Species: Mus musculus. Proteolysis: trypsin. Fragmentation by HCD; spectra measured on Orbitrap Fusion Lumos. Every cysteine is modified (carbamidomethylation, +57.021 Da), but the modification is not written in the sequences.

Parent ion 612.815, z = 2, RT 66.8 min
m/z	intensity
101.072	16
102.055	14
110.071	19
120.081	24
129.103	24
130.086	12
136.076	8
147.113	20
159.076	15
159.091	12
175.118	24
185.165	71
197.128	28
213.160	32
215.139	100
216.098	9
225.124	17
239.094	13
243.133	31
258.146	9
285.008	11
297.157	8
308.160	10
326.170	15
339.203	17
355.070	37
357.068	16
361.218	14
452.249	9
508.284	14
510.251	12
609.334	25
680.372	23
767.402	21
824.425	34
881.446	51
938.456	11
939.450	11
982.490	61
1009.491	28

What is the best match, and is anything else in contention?
1. ELTGGSATFSVR [99%]

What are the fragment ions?
y1 +R: 175.118
y3 +SV: 361.218
y4 +F: 508.284
y5 +T: 609.334
y6 +A: 680.372
y7 +S: 767.402
y8 +G: 824.425
y9 +G: 881.446
y10 +T: 982.490
b2 +EL: 243.133
b2-H2O: 225.124
b3-H2O: 326.170
a1: 102.055
a2: 215.139
int(TG): 159.076
int(TGG): 216.098
imm. F: 120.081